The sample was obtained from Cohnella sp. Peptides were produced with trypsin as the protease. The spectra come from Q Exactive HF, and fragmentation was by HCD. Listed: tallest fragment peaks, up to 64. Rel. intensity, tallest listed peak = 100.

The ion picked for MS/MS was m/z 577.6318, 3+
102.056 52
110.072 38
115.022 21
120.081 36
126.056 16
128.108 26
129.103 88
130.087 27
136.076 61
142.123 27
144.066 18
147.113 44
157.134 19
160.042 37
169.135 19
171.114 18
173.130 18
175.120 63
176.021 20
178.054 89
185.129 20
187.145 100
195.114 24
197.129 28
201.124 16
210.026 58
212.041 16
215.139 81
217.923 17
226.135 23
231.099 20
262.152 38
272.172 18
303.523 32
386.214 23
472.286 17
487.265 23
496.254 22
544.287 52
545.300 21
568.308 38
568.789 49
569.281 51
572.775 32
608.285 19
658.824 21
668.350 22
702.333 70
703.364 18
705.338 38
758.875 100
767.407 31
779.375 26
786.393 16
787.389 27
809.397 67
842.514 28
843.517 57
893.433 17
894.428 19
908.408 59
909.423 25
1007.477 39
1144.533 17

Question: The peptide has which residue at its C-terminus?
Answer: Arginine, i.e. R.

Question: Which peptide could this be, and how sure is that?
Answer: ITISTAHVEYETPNR (confident, 99%)

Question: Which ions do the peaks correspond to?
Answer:
- 102.06: imm. E
- 110.07: imm. H
- 136.08: imm. Y
- 175.12: y1
- 187.15: a2
- 197.13: b2-H2O
- 215.14: b2
- 386.21: y3
- 487.27: y4
- 572.78: y9^2+
- 608.29: y10^2+
- 658.82: y11^2+
- 702.33: y12^2+
- 758.88: y13^2+
- 779.38: y6
- 809.40: y14^2+
- 908.41: y7
- 1007.48: y8
- 1144.53: y9

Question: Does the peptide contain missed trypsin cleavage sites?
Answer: No missed sites.

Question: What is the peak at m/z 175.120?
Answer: Peak at m/z 175.120, assigned y1: the last residue (R), charge 1+.

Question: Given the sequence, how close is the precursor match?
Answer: m/z calculated: 577.6284. Resulting error: +5.8 ppm.

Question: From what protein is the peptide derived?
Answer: Elongation factor Tu (tuf, A0A3D9HUE5, Cohnella phaseoli), residues 62 to 76; the same sequence is also encoded elsewhere (other genes: 1).